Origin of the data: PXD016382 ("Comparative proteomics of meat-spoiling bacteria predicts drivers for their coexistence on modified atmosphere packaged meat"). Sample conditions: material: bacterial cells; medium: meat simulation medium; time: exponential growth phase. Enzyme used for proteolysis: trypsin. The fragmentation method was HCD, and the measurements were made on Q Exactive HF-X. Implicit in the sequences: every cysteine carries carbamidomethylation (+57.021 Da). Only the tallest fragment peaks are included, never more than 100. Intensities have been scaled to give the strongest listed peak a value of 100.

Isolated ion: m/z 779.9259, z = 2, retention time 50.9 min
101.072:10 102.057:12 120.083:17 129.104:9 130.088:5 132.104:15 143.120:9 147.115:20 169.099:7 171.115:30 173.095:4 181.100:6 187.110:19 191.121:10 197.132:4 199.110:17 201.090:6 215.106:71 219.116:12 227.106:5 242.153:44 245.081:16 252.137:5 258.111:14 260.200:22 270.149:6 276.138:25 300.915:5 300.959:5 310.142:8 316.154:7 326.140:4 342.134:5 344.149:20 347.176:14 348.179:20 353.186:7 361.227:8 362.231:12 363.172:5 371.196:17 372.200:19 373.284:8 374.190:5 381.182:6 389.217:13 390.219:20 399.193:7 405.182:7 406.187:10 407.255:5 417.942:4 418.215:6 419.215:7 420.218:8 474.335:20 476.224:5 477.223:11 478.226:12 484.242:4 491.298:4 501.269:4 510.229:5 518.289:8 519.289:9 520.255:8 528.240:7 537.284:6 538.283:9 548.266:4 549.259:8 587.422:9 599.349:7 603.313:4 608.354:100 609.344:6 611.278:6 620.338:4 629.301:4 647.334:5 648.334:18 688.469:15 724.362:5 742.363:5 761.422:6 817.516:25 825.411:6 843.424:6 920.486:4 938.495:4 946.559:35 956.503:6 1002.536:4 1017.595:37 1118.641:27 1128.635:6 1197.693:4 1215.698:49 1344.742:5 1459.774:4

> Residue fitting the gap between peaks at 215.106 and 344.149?
Between the peaks lies a gap of 129.043, matching glutamate (E), for which the residue mass is 129.043.

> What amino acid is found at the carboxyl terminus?
Lysine, i.e. K.

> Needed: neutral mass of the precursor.
It is 1557.837 Da, since (m/z − 1.00728) × 2 gives that value.

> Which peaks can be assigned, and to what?
y1 = 147.115, y2 = 260.200, y3 = 373.284, y4 = 474.335, y5 = 587.422, y6 = 688.469, y7 = 817.516, y8 = 946.559, y9 = 1017.595, y10 = 1118.641, y11 = 1215.698, y11^2 = 608.354, y12 = 1344.742, y13 = 1459.774, b2 = 215.106, b3 = 344.149, y1-H2O = 129.104, y1-NH3 = 130.088, y11-H2O = 1197.693, y11-H2O^2 = 599.349, b3-H2O = 326.140, a2 = 187.110, a3 = 316.154, internal-PT-CO = 171.115, internal-TA = 173.095, internal-PT-H2O = 181.100, internal-PT = 199.110, internal-AE = 201.090, internal-EP = 227.106, internal-DE = 245.081, internal-PTA-H2O = 252.137, internal-PTA = 270.149, internal-DEP = 342.134, internal-EPTA = 399.193, internal-PTAEE = 528.240, imm(E) = 102.057

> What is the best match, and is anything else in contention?
VDEPTAEETITILK
Probability: 99%
Other contenders: none close

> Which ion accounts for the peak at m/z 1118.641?
m/z 1118.641 is identified as y10, representing the last 10 residues (TAEETITILK), charge 1+.